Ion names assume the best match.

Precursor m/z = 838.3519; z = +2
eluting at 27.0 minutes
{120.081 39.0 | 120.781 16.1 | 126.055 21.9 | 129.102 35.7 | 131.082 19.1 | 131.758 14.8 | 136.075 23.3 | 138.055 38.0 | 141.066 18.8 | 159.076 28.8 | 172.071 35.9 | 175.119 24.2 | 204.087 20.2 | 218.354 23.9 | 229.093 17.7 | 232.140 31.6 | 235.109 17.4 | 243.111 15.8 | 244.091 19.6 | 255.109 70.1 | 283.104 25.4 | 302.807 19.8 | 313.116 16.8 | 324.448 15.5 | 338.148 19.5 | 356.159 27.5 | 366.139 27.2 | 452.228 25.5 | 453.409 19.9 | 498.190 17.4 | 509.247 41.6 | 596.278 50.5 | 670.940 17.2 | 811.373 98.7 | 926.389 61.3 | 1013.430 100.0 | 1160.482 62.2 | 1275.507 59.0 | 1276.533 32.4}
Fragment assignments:
120.08  Imm-F
131.08  a2
136.08  Imm-Y
141.07  b2-H2O
159.08  b2
172.07  int GN
175.12  y1
229.09  int GNG
232.14  y2
235.11  int FS
243.11  int NGA
244.09  int GAD
255.11  b3-H2O
313.12  b4-NH3
452.23  y4
498.19  b6-H2O
509.25  y5
596.28  y6
811.37  y8
926.39  y9
1013.43  y10
1160.48  y11
1275.51  y12
Top candidate: TGNGADFSDSQSGGYGR (0.99)
Chemical formula: C67H98N22O29
Calculated mass: 1674.6870 Da
Explained intensity: 70%
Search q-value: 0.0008
Protein: RNA-binding protein rnc1 (ALT_4574, A0AAN6BTI1)
Protein positions: 241-257
Precursor neutral mass: 1674.689 Da
Order taken from the database: T1-G2, N3-A5, S10-Q11, G14-Y15

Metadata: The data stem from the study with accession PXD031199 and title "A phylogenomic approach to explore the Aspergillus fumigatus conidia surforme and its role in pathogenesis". Sample conditions: material: conidial surface peptides (trypsin shaving); medium: potato dextrose agar. Peptides were produced with trypsin as the protease. The spectra were recorded on Q Exactive HF.